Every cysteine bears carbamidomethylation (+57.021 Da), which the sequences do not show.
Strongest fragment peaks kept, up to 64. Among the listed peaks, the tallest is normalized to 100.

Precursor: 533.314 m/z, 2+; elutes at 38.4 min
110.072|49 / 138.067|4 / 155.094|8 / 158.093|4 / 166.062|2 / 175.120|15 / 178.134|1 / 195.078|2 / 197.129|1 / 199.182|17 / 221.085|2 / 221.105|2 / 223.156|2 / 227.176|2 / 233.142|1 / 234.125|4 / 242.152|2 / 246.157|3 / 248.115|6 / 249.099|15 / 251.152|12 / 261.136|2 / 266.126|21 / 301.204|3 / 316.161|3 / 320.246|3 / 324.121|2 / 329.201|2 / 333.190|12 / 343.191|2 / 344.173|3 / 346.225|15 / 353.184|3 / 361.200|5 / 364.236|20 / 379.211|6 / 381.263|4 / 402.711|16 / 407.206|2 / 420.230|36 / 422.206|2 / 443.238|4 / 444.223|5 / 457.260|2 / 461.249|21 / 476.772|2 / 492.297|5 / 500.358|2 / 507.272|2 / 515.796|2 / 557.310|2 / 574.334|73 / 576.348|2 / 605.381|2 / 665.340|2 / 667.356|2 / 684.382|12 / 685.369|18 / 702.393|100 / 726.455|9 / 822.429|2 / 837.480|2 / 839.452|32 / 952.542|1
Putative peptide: LLHQLQSAR, 0.99
Modified residues: none
Backbone bonds with an ion: 8 of 8
Protein's organism: Homo sapiens
Measured neutral mass: 1064.613 Da
Order taken from the database: none
Ion assignments:
110.072|49 <immonium H> / 138.067|4 <none> / 155.094|8 <none> / 158.093|4 <y1-NH3+> / 166.062|2 <none> / 175.120|15 <y1+> / 178.134|1 <none> / 195.078|2 <none> / 197.129|1 <none> / 199.182|17 <a2+> / 221.085|2 <none> / 221.105|2 <none> / 223.156|2 <int LH-CO> / 227.176|2 <b2+> / 233.142|1 <none> / 234.125|4 <none> / 242.152|2 <int QL> / 246.157|3 <y2+> / 248.115|6 <none> / 249.099|15 <none> / 251.152|12 <int LH> / 261.136|2 <none> / 266.126|21 <int HQ> / 301.204|3 <none> / 316.161|3 <y3-NH3+> / 320.246|3 <none> / 324.121|2 <none> / 329.201|2 <none> / 333.190|12 <y3+> / 343.191|2 <none> / 344.173|3 <none> / 346.225|15 <b3-H2O+> / 353.184|3 <none> / 361.200|5 <none> / 364.236|20 <b3+> / 379.211|6 <int LHQ> / 381.263|4 <none> / 402.711|16 <none> / 407.206|2 <none> / 420.230|36 <y7++> / 422.206|2 <none> / 443.238|4 <y4-H2O+> / 444.223|5 <y4-NH3+> / 457.260|2 <none> / 461.249|21 <y4+> / 476.772|2 <y8++> / 492.297|5 <b4+> / 500.358|2 <none> / 507.272|2 <int HQLQ> / 515.796|2 <none> / 557.310|2 <y5-NH3+> / 574.334|73 <y5+> / 576.348|2 <none> / 605.381|2 <b5+> / 665.340|2 <none> / 667.356|2 <none> / 684.382|12 <y6-H2O+> / 685.369|18 <y6-NH3+> / 702.393|100 <y6+> / 726.455|9 <none> / 822.429|2 <y7-NH3+> / 837.480|2 <none> / 839.452|32 <y7+> / 952.542|1 <y8+>

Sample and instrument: Source species: Homo sapiens. Ions fragmented via HCD.